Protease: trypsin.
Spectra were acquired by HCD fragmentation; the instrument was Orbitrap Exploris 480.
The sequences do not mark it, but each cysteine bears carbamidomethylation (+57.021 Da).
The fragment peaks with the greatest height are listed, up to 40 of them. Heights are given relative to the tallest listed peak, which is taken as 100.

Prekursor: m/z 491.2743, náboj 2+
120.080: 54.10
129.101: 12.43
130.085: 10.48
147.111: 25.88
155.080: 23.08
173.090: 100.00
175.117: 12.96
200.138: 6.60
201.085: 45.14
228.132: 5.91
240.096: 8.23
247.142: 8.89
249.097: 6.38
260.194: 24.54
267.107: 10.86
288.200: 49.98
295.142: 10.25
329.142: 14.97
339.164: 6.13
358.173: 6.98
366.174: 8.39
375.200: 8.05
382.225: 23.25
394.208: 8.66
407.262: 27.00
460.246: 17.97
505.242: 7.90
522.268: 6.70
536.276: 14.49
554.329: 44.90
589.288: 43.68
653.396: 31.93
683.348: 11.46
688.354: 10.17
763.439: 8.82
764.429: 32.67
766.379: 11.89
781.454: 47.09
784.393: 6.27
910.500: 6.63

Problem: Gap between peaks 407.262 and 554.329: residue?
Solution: The distance between the peaks is 147.067, which fits the residue mass of phenylalanine (F), 147.068.

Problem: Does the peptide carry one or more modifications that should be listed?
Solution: No.

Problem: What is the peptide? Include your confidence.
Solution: {"AEQVFFLK": "high"}

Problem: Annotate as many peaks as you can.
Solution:
* 120.080 = imm. F
* 129.101 = y1-H2O
* 130.085 = y1-NH3
* 147.111 = y1
* 173.090 = a2
* 200.138 = int(QV-CO)
* 201.085 = b2
* 228.132 = int(QV)
* 247.142 = int(VF)
* 260.194 = y2
* 295.142 = int(FF)
* 329.142 = b3
* 375.200 = int(QVF)
* 394.208 = int(VFF)
* 407.262 = y3
* 522.268 = int(QVFF)
* 554.329 = y4
* 653.396 = y5
* 764.429 = y6-NH3
* 781.454 = y6
* 910.500 = y7

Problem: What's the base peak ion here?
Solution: The ion a2 gives the peak at m/z 173.090; it corresponds to the first 2 residues (AE), charge 1+, minus CO.